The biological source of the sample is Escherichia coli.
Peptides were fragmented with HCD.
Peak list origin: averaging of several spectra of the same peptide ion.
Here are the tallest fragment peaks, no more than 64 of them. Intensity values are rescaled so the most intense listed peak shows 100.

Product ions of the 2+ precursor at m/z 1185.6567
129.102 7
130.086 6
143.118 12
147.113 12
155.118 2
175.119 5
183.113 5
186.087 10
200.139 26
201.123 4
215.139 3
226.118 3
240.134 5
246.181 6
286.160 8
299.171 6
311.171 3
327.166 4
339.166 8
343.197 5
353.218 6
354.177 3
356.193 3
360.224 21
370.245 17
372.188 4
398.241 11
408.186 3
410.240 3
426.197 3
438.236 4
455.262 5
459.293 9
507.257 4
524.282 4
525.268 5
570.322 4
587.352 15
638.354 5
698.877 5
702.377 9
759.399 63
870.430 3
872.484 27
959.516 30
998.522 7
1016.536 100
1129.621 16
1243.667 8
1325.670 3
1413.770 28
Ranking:
1. M(+15.99)QVILLDKVANLGSLGDQVNVK, probability 99%
Modified residues: oxidation on M1; Formula: C103H180N28O33S; Calculated monoisotopic mass: 2369.2988 Da; Protein match: Large ribosomal subunit protein bL9 (rplI, P0A7R1); Organism: Escherichia coli
Peaks accounted for: y1-H2O = 129.102, y1-NH3 = 130.086, y1 = 147.113, int. SL-H2O = 183.113, int. AN = 186.087, int. SL = 201.123, y2 = 246.181, int. ANL = 299.171, b3-CH4SO = 311.171, y3-NH3 = 343.197, int. ANLG = 356.193, y3 = 360.224, int. NLGS = 372.188, int. VANL = 398.241, y4 = 459.293, y5-NH3 = 570.322, y5 = 587.352, y14-NH3++ = 698.877, y6 = 702.377, y7 = 759.399, y8 = 872.484, y9 = 959.516, y10-H2O = 998.522, y10 = 1016.536, y11 = 1129.621, y12 = 1243.667, y14 = 1413.770